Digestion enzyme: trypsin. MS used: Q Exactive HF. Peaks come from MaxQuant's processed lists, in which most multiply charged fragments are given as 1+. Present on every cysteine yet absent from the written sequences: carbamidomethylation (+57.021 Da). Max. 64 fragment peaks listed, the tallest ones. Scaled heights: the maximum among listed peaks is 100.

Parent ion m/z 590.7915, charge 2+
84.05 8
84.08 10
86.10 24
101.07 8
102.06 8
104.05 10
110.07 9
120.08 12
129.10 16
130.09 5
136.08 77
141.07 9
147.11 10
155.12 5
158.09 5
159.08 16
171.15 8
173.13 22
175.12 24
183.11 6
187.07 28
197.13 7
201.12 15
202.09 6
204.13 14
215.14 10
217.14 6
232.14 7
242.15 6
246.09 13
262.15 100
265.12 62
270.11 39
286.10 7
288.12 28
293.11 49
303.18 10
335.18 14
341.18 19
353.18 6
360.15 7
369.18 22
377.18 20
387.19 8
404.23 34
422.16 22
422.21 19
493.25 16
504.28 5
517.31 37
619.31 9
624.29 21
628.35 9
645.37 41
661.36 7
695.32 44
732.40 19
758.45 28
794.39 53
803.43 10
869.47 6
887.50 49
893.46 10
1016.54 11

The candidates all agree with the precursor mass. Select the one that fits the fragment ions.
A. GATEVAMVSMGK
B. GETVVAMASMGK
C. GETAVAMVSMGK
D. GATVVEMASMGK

Selected: B, GETVVAMASMGK.

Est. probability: 0.99
Labelled peaks:
- y_1, 147.11
- y_2, 204.13
- y_3, 335.18
- y_4, 422.21
- y_5, 493.25
- y_6, 624.29
- y_7, 695.32
- y_8, 794.39
- y_9, 893.46
- b_2, 187.07
- b_3, 288.12
- b_4, 387.19
- y_1-H2O, 129.10
- y_1-NH3, 130.09
- b_3-H2O, 270.11
- b_4-H2O, 369.18
- a_2, 159.08
- imm E-H2O, 84.05
- imm K-NH3, 84.08
- imm E, 102.06
- imm M, 104.05